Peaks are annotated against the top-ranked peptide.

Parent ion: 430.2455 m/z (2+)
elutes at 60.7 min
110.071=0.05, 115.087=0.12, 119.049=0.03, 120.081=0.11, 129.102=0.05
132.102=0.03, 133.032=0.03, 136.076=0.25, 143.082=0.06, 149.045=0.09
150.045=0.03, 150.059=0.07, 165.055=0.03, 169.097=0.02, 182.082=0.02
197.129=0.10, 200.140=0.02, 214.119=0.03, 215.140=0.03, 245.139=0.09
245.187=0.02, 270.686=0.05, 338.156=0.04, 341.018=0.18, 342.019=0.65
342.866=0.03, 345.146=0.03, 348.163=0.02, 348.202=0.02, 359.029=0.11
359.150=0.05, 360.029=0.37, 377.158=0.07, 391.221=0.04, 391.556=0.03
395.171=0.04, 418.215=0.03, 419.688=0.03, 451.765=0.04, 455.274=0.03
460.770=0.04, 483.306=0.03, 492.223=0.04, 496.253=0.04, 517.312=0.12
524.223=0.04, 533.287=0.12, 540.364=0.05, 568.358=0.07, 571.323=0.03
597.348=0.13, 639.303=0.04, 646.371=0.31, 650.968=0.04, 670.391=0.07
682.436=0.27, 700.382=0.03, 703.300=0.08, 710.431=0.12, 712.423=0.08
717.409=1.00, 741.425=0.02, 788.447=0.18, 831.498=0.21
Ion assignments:
y1 +M	150.059
y4 +RNL	533.287
y5 +L	646.371
y6 +A	717.409
y7 +A	788.447
b2 +AA	143.082
b3 +A	214.119
b5 +LR	483.306
b6 +N	597.348
b7 +L	710.431
y6-NH3	700.382
a2	115.087
a7	682.436
internal ALRN	455.274
Possible identities: {"AAALRNLM": "99%"}
Modified residues: none
Formula: C36H66N12O10S
Explained intensity: 39%
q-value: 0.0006
Protein: Adenomatous polyposis coli protein (APC, P25054)
Organism: Homo sapiens

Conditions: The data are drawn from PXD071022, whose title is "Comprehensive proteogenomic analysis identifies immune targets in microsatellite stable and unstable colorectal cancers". The sample material stems from Homo sapiens. The spectra come from peptides that were not subjected to protease digestion. Run on Orbitrap Ascend.